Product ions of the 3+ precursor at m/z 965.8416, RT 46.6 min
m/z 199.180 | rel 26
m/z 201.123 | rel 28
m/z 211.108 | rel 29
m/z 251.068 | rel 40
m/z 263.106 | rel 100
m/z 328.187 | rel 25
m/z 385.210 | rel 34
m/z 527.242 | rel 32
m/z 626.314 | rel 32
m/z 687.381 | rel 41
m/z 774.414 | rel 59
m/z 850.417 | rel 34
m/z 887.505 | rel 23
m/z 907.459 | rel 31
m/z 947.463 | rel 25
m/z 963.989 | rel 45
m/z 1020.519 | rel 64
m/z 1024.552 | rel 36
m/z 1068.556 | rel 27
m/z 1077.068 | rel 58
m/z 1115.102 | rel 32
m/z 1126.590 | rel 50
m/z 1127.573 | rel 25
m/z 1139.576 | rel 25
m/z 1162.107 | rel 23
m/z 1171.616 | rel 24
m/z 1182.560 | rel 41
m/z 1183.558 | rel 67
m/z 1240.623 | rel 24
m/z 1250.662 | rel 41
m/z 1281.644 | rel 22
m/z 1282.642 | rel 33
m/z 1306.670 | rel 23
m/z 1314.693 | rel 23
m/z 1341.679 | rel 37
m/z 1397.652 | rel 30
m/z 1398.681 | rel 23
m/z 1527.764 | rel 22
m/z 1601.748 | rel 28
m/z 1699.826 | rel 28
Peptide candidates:
* VSISDAAVLLNLGDSVTTDHISPAGSISR [firm]
Modified residues: none; Chemical formula: C123H207N35O45; Backbone bonds with an ion: 14 of 28; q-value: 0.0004; Neutral mass: 2894.503 Da; Residues whose order the peaks leave open: V1-A6, N11-L12, G13-D14, S15-V16, P23-R29
Matched peaks:
mz,ion
201.123,int(SI)
626.314,b(7)-H2O
687.381,y(7)
774.414,y(8)
850.417,y(17)^2
887.505,y(9)
963.989,y(19)^2
1020.519,y(20)^2
1024.552,y(10)
1068.556,y(21)-NH3^2
1077.068,y(21)^2
1126.590,y(22)^2
1139.576,y(11)
1162.107,y(23)^2
1240.623,y(12)
1341.679,y(13)
1527.764,y(15)
1699.826,y(17)

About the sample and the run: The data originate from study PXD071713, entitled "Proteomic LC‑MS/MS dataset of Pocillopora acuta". Sampled organism(s): Pocillopora acuta. Sample details: material: whole larvae (pool of 10); time: planula larva. Digestion enzyme: trypsin. Spectra from Q Exactive HF, fragmentation method HCD.